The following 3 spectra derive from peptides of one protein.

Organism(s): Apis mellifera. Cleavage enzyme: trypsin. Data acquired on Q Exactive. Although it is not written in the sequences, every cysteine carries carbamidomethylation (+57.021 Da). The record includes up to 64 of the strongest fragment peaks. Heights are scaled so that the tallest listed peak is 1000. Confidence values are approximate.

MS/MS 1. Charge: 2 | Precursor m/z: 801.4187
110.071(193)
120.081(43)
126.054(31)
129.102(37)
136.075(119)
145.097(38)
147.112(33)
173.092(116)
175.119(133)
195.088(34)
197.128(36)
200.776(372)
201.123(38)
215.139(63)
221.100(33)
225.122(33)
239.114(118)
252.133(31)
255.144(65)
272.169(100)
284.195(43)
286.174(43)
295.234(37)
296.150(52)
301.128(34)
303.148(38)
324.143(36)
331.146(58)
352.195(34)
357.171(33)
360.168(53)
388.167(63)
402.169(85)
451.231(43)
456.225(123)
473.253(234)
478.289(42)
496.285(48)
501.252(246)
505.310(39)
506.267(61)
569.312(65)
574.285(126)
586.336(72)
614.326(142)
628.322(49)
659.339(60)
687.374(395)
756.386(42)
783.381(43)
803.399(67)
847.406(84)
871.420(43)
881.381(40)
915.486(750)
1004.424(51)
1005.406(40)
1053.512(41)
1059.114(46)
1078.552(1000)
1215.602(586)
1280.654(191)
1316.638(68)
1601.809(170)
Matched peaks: {"H immonium": 110.071, "Y immonium": 136.075, "a2": 145.097, "b2": 173.092, "y1": 175.119, "LT-H2O internal": 197.128, "LT internal": 215.139, "TH-H2O internal": 221.100, "TH internal": 239.114, "y2-NH3": 255.144, "y2": 272.169, "b3": 286.174, "HY internal": 301.128, "LTH internal": 352.195, "y4-NH3": 456.225, "y4": 473.253, "b5-H2O": 506.267, "y5": 574.285, "y6": 687.374, "y8": 915.486, "y9": 1078.552, "y10": 1215.602, "y11": 1316.638, "precursor": 1601.809}
Interpretation: TALTHYLDITSNPR
Probability: 99%

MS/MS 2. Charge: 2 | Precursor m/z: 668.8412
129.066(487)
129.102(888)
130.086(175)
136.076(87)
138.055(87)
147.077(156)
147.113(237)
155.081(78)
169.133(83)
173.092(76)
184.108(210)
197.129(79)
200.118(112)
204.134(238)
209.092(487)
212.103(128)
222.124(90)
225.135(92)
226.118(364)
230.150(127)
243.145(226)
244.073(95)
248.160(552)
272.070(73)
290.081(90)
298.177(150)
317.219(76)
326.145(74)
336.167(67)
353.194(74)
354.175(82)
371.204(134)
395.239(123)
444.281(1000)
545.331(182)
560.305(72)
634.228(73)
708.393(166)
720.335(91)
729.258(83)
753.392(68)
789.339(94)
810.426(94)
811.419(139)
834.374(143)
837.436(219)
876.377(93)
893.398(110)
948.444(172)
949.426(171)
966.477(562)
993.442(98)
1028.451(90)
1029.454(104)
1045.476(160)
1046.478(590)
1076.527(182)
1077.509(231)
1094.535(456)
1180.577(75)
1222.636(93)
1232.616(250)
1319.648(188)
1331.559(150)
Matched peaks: {"y1-H2O": 129.102, "y1-NH3": 130.086, "Y immonium": 136.076, "y1": 147.113, "PV-CO internal": 169.133, "PV internal": 197.129, "b2-H2O": 225.135, "b2-NH3": 226.118, "y2-H2O": 230.150, "b2": 243.145, "y2": 248.160, "TPV internal": 298.177, "b3-H2O": 353.194, "b3-NH3": 354.175, "b3": 371.204, "y4": 444.281, "y5": 545.331, "y6": 708.393, "y7": 837.436, "b7-NH3": 876.377, "b7": 893.398, "y8": 966.477, "y9-H2O": 1076.527, "y9-NH3": 1077.509, "y9": 1094.535, "y10": 1222.636}
Interpretation: NKQEEYTPVTK
Probability: 99%

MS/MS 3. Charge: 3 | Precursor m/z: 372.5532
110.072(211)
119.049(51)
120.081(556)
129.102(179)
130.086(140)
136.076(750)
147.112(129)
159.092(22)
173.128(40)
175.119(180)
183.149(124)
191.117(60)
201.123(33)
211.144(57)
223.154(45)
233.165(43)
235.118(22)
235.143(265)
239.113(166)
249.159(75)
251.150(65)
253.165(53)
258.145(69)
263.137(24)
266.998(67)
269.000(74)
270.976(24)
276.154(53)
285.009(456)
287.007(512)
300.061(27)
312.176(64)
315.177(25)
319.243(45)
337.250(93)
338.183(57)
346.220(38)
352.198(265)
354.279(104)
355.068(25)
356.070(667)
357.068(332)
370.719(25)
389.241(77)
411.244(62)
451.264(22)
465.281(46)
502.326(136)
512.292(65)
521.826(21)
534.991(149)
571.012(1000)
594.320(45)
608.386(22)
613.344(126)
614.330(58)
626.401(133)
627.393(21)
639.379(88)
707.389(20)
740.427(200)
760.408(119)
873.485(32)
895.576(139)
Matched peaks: {"H immonium": 110.072, "y1-H2O": 129.102, "y1-NH3": 130.086, "Y immonium": 136.076, "y1": 147.112, "a2": 249.159, "y2-H2O": 258.145, "y2": 276.154, "VTH internal": 338.183, "THL internal": 352.198, "y6++": 370.719, "y3": 389.241, "y7-H2O++": 411.244, "VTHL internal": 451.264, "THLL internal": 465.281, "y4": 502.326, "b5": 614.330, "y5": 639.379, "y6": 740.427}
Interpretation: IYVTHLLEK
Probability: 99%

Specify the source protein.
NADPH--cytochrome P450 reductase (LOC724870, A0A7M7H363).

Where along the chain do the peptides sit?
NKQEEYTPVTK (59-69), TALTHYLDITSNPR (389-402), IYVTHLLEK (619-627).

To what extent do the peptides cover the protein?
Residue count: 34 covered of 694 total (5%).